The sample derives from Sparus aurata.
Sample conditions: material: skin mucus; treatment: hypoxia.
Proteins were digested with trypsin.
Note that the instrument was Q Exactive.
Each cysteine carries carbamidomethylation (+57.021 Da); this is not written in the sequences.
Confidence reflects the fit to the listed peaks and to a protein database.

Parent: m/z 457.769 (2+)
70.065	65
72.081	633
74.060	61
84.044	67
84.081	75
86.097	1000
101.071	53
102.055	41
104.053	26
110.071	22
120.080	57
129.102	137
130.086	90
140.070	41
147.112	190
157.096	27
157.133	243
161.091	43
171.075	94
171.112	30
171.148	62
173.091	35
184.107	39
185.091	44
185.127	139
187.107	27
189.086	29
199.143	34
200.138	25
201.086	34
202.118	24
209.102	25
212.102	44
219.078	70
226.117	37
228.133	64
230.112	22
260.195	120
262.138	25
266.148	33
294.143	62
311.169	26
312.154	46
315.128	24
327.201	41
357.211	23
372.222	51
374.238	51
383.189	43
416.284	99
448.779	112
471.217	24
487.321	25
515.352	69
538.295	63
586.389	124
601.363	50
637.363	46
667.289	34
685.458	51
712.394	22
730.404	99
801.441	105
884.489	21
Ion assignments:
ion	m/z
immonium E-H2O	84.044
immonium K-NH3	84.081
immonium L/I	86.097
immonium E	102.055
y1-H2O+	129.102
y1-NH3+	130.086
y1+	147.112
a2+	157.133
AE-CO internal	173.091
b2+	185.127
NL-CO internal	200.138
AE internal	201.086
NL internal	228.133
y2+	260.195
AEN internal	315.128
y3-NH3+	357.211
y3+	374.238
ENLN internal	471.217
y4+	487.321
y5+	601.363
y6-H2O+	712.394
y6+	730.404
y7+	801.441
Assignment: LAENLNIK
Probability correct: 0.99
PTMs: none
Chemical formula: C40H71N11O13
Monoisotopic mass: 913.5233 Da
Bond coverage: 7 of 7
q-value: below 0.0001
From protein: Isocitrate dehydrogenase [NADP] (IDH1, A0A671YFF8)
Position in protein: 406-413
Observed mass: 913.523 Da
Order taken from the database: none